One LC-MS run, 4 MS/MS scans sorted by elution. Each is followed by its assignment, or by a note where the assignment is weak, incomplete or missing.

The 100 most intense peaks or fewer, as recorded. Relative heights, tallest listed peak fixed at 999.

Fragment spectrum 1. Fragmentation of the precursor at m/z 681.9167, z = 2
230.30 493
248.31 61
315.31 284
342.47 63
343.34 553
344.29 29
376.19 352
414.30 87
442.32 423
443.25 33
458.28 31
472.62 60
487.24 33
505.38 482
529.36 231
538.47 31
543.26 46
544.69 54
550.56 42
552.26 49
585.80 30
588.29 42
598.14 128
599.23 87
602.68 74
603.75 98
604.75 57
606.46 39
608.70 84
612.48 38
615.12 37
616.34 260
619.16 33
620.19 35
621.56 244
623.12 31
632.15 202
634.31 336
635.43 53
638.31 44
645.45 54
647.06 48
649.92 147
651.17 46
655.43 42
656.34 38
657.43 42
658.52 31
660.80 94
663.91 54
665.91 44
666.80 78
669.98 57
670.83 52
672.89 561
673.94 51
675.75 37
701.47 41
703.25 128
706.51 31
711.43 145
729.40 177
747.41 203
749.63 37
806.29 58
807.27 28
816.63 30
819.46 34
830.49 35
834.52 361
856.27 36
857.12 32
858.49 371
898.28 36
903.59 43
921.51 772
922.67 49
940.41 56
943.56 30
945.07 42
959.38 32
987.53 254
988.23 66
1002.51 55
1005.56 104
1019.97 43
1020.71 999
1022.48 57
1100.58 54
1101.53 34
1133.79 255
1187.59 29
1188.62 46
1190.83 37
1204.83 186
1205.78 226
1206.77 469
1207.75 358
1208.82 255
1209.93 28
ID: [+229.1629]-LTATIEEK[+229.1629] [medium]
Ion assignments: 315.31 a1, 343.34 b1, 376.19 y1, 505.38 y2, 616.34 b4, 634.31 y3, 635.43 y3 iso1, 672.89 p-18^2+, 701.47 a5, 711.43 b5-18, 729.40 b5, 747.41 y4, 858.49 b6, 987.53 b7, 1002.51 y7-18, 1020.71 y7

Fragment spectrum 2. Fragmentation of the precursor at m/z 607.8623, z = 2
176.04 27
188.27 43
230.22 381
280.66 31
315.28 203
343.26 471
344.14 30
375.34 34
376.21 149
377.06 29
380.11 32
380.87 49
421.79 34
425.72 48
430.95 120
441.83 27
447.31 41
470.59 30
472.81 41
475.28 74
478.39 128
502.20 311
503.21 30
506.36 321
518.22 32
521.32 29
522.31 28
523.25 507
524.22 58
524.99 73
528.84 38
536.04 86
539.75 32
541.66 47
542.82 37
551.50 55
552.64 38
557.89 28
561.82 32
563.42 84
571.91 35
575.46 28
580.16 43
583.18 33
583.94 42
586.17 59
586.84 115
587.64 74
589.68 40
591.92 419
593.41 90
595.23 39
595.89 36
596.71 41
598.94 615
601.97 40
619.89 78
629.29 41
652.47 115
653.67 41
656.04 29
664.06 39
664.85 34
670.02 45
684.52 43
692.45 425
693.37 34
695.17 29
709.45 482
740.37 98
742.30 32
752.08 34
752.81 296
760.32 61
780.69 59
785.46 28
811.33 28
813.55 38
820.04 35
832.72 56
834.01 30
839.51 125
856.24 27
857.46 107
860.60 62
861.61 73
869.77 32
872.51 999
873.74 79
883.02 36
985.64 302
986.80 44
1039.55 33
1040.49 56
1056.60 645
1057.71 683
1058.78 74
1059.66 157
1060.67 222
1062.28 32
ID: no reliable match

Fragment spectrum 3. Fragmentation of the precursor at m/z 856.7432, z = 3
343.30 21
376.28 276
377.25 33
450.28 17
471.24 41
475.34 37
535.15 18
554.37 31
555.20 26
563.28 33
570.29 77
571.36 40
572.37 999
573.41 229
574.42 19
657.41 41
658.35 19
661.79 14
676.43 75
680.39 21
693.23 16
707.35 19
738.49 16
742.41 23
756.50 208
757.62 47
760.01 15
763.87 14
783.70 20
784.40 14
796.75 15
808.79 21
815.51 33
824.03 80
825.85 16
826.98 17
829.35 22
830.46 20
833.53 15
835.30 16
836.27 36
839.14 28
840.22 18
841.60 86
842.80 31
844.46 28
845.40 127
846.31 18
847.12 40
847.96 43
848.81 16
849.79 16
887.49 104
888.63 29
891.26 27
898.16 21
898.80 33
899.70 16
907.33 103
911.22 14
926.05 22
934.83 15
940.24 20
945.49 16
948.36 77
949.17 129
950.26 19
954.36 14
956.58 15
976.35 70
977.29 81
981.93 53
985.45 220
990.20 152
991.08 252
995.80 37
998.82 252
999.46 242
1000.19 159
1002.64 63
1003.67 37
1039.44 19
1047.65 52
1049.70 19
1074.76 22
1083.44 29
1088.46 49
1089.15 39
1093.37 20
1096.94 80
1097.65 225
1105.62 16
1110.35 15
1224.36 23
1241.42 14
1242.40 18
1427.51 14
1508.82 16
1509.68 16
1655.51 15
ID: none found

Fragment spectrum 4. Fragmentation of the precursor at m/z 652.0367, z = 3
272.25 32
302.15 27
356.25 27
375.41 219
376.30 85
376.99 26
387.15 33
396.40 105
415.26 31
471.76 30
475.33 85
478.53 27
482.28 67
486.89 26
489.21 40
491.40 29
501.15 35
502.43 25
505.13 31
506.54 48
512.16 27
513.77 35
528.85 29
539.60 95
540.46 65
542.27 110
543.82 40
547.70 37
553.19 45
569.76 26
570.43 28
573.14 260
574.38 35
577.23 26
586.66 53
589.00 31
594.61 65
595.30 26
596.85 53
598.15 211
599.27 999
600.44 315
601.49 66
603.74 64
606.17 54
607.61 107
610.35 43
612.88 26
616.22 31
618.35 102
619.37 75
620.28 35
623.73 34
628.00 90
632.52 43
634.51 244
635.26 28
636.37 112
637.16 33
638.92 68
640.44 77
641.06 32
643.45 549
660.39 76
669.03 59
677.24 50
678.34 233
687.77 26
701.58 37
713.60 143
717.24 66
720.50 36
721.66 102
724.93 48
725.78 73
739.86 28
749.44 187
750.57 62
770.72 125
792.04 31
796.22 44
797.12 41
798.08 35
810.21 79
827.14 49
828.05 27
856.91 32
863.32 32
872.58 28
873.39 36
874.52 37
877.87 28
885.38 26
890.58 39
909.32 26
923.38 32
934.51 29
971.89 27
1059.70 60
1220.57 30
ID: [+42.0106]-MQLNAPIPLGQPVAPLPR [fairly high]
Mass error: +0.7 ppm
Protein's organism: Paratrimastix pyriformis
Ion assignments: 272.25 y2, 302.15 b2, 375.41 y7^2+, 387.15 a3, 415.26 b3, 482.28 y4, 539.60 b10^2+, 573.14 y11^2+, 634.51 y6-18, 678.34 y13^2+, 713.60 y14^2+, 749.44 y7, 750.57 y7 iso1, 770.72 y15^2+, 934.51 y9

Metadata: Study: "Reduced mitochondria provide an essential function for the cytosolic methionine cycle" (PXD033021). Sample source (organism): Paratrimastix pyriformis. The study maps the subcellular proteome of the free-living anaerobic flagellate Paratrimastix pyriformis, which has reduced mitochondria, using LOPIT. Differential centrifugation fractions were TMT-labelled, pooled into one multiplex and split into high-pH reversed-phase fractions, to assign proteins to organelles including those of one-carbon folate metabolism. Digestion protease: trypsin. For these measurements the instrument was Orbitrap Fusion and fragmentation was done by CID. Fragment m/z values are accurate only to about 0.5.